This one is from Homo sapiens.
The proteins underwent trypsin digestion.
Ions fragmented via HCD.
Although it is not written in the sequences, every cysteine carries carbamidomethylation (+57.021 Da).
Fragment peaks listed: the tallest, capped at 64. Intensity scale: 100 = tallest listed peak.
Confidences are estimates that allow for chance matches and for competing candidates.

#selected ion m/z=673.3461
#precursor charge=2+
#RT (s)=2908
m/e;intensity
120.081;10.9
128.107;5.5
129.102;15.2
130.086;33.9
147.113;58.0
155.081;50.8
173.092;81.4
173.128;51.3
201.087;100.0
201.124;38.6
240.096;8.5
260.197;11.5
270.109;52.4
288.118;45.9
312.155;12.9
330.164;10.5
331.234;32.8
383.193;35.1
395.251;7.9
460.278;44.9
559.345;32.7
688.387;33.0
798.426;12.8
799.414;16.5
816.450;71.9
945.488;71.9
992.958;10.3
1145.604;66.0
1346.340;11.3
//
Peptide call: AESLQ(deam)QEVEALK - high
Modified residues: deamidation on Q5
Monoisotopic mass: 1344.6773 Da
Error: +0.3 ppm
Intensity explained: 89%
Cleavages seen: 10 of 11
From protein: Dynactin subunit 1 (DCTN1, Q14203)
Protein's organism: Homo sapiens
Residues whose order the peaks leave open: A1-E2
What each peak is: y1-H2O at 129.102 | y1-NH3 at 130.086 | y1 at 147.113 | a2 at 173.092 | int SL-CO at 173.128 | b2 at 201.087 | int SL at 201.124 | y2 at 260.197 | b3-H2O at 270.109 | b3 at 288.118 | int ESL-H2O at 312.155 | int ESL at 330.164 | y3 at 331.234 | b4-H2O at 383.193 | y4 at 460.278 | y5 at 559.345 | y6 at 688.387 | y7-NH3 at 799.414 | y7 at 816.450 | y8 at 945.488 | y10 at 1145.604